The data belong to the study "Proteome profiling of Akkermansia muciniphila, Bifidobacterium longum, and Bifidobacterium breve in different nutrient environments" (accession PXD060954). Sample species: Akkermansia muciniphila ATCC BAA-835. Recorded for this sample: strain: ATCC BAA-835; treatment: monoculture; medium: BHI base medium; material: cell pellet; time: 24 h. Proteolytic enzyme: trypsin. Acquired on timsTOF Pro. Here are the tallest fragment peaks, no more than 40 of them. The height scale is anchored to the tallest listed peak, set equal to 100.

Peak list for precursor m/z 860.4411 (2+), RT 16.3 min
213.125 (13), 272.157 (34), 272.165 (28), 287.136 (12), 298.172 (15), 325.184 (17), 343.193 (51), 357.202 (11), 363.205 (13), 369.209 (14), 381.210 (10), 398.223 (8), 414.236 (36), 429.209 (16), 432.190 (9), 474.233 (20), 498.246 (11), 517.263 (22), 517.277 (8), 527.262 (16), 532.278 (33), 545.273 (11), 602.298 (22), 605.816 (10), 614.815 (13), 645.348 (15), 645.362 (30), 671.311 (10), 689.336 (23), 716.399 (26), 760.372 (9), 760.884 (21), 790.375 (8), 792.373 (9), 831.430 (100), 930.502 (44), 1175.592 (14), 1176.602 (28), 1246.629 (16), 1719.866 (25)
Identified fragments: b3 = 272.157, b4-H2O = 325.184, b4 = 343.193, b5 = 474.233, a6 = 517.277, b6-H2O = 527.262, y5 = 532.278, b6 = 545.273, b7 = 602.298, y13-H2O(2+) = 614.815, y6 = 645.362, b8-H2O = 671.311, b8 = 689.336, y7 = 716.399, y16(2+) = 760.372, b9 = 790.375, y8 = 831.430, y9 = 930.502, y12 = 1175.592, y13 = 1246.629, prec = 1719.866
Candidate peptides:
1) SLAAMAGSTVN(deam)ALGTAQR (0.90)
Mods: deamidation on N11
Formula: C70H122N22O26S
Error: +3.2 ppm
Matched intensity: 64%
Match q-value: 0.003
From protein: Outer membrane autotransporter barrel domain protein (Amuc_0584, B2UPE4)
Species: Akkermansia muciniphila
Stretches of unproven order: S1-L2, G14-R18